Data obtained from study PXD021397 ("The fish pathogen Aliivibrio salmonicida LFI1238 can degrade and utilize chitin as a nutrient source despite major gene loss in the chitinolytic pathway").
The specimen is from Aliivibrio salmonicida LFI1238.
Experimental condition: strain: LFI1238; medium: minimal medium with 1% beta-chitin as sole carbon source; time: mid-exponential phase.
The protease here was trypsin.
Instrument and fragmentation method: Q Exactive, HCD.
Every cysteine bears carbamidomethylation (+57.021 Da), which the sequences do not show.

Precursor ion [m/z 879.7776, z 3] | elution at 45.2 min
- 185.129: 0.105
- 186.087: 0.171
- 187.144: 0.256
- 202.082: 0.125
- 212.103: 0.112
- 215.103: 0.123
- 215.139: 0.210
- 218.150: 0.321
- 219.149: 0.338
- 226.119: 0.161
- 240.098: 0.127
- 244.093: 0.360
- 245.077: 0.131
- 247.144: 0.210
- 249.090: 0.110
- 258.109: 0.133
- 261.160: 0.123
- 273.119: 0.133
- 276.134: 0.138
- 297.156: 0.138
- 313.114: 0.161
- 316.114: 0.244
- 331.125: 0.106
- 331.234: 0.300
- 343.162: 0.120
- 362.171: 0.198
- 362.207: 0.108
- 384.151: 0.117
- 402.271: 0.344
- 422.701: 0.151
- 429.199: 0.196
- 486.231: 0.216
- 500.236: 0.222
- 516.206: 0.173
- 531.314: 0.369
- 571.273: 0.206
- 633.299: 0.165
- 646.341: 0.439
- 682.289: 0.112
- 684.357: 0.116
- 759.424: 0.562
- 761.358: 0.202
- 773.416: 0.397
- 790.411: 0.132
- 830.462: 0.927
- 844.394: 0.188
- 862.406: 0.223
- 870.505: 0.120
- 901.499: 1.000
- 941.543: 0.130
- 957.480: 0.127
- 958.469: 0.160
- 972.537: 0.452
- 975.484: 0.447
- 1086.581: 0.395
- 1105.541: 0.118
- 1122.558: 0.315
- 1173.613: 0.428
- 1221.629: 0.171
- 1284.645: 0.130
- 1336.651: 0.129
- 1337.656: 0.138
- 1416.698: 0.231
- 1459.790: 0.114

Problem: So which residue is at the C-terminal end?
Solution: It is lysine (K).

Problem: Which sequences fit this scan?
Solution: ANKGDFQTLFVDQSNAAALDEALAK
Confidence: 99%

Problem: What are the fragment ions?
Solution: 901.499 [y9], 830.462 [y8], 759.424 [y7], 972.537 [y10], 975.484 [b9], 646.341 [y6], 1173.613 [y12], 1086.581 [y11], 531.314 [y5], 244.093 [DQ internal], 402.271 [y4], 219.149 [FV-28 internal], 218.150 [y2], 1122.558 [b10], 331.234 [y3], 187.144 [TL-28 internal], 316.114 [DEA internal], 1416.698 [y14], 862.406 [b8], 486.231 [b5], 215.139 [TL internal], 247.144 [FV internal], 761.358 [b7], 362.171 [FVD internal], 429.199 [ALDE internal], 844.394 [b8-18], 186.087 [b2], 1221.629 [b11], 633.299 [b6], 313.114 [DQS-18 internal], 958.469 [b9-17], 422.701 [b8-18^2], 276.134 [FQ internal], 297.156 [b3-17], 1337.656 [b12+i], 273.119 [SNA internal], 245.077 [DE internal], 1284.645 [y13-17], 1336.651 [b12], 957.480 [b9-18], 202.082 [SN internal], 215.103 [VD internal], 261.160 [LF internal], 343.162 [VDQ internal], 1105.541 [b10-17], 362.207 [TLF internal], 331.125 [DQS internal], 185.129 [AL internal]

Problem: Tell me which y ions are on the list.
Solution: y2, y3, y4, y5, y6, y7, y8, y9, y10, y11, y12 and y14.

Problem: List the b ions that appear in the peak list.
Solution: b2, b5, b6, b7, b8, b9, b10, b11 and b12.

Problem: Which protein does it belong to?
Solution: Cystathionine gamma-synthase (O-succinylhomoserin (Thiol)-lyase) (metB, B6EMM7), residues 113 to 137.